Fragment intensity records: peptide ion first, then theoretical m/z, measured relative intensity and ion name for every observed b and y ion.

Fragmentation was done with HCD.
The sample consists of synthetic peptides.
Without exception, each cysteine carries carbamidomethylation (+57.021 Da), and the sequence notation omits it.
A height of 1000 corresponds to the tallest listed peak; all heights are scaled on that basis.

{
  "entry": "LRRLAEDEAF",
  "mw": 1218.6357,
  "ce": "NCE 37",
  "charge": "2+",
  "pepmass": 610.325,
  "productMz": [166.0863,237.1234,270.1924,305.7110,370.2323,426.2935,427.7458,492.2671,527.7856,553.7831,739.4573,854.4843,950.4578],
  "intensity": [210,70,20,20,110,20,1000,230,60,10,10,20,20],
  "ion": ["y1","y2","b2","b5 2+","b6 2+","b3","b7 2+","b8 2+","b9 2+","y9 2+","b6","b7","y8"]
}

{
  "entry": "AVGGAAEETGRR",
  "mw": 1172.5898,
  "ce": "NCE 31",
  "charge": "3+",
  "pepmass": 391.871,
  "productMz": [171.1128,175.1190,245.1482,309.6695,409.7094,445.2279,473.7387,489.2892,502.2494,551.7836,618.3318],
  "intensity": [60,70,30,30,40,30,70,20,1000,60,10],
  "ion": ["b2","y1","y4 2+","y5 2+","y7 2+","y8 2+","y9 2+","y4","y10 2+","y11 2+","y5"]
}

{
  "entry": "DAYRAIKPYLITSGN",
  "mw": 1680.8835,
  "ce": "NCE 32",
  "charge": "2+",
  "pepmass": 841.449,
  "productMz": [133.0608,187.0713,190.0822,277.1143,378.1619,458.2560,491.2460,506.2358,539.7877,577.2729,588.8348,596.3297,604.3301,652.8717,666.8853,690.3569,746.9116,748.4170,767.3934,775.4223,783.9355,818.4519,864.4462,915.5047,992.5411,1078.5680,1191.6521,1304.7361,1405.7838],
  "intensity": [160,40,240,220,290,50,150,170,90,150,20,240,50,170,10,980,80,20,10,90,40,1000,160,20,60,150,270,210,20],
  "ion": ["y1","b2","y2","y3","y4","b8 2+","y5","b4","b9 2+","b5","y11 2+","b10 2+","y6","b11 2+","y12 2+","b6","b13 2+","y13 2+","y7","b14 2+","y14 2+","b7","y8","b8","y9","b9","b10","b11","b12"]
}